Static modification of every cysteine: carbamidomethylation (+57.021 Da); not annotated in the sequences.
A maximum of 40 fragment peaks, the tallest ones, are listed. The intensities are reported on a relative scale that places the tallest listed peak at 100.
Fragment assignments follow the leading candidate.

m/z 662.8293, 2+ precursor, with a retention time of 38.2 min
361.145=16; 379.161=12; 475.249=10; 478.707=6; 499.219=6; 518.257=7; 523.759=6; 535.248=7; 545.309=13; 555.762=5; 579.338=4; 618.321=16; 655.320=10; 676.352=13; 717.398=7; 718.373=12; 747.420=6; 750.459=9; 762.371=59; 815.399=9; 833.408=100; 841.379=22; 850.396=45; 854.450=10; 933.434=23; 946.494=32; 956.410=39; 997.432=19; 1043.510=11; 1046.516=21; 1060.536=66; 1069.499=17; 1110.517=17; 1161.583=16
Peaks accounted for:
  833.408 y6
  1060.536 y8
  762.371 y5
  946.494 y7
  1161.583 y9
  379.161 b3
  1043.510 y8-NH3
  815.399 y6-H2O
Proposed peptides:
1. YTNLATWNWR [0.99]
Mods: none
Elemental formula: C62H85N17O16
Monoisotopic mass: 1323.6360 Da
Explained intensity: 45%
Bond coverage: 5 of 9
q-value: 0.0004
Organism: Arabidopsis thaliana

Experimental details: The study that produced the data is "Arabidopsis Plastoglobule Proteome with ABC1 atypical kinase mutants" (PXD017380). The sample was prepared from Arabidopsis thaliana. The protease used was trypsin. Analysis was carried out on Q Exactive.